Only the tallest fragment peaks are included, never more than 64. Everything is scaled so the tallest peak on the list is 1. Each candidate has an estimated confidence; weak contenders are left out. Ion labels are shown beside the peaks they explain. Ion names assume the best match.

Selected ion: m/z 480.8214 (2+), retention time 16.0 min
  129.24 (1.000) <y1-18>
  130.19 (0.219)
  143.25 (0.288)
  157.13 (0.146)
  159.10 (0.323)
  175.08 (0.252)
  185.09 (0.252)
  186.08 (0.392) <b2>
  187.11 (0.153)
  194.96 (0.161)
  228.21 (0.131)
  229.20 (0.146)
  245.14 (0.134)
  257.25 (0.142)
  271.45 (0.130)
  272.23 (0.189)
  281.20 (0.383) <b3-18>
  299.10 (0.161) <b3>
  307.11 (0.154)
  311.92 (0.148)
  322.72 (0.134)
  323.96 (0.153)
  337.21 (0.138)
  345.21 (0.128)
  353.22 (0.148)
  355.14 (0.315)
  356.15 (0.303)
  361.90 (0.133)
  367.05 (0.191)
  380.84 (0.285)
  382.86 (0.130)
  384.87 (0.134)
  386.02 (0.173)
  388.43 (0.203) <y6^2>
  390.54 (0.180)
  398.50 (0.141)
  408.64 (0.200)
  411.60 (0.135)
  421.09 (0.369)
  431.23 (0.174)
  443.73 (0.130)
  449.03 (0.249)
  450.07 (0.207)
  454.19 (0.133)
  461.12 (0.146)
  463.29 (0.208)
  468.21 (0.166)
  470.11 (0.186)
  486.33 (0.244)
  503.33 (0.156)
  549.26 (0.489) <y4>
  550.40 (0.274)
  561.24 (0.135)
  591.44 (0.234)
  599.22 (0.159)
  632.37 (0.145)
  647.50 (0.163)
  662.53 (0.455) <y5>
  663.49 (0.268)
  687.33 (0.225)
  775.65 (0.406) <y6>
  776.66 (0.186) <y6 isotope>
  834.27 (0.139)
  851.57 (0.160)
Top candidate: GKLIFVRK
Est. probability: 85%
Also possible: anything else (prob. 15%)
PTMs: none
Theoretical neutral mass: 959.6280 Da
Share of listed intensity explained: 26%
Backbone bonds with an ion: 3 of 7
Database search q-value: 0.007
Measured neutral mass: 959.628 Da
Order not shown by the fragments: G1-K2, F5-K8

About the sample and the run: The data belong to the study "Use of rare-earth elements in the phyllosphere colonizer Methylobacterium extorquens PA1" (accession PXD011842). The sample was obtained from Methylorubrum extorquens PA1. Proteolysis was carried out with trypsin. Instrument and fragmentation method: Orbitrap Fusion, HCD. Fragment masses are of low resolution, good to about 0.5 m/z.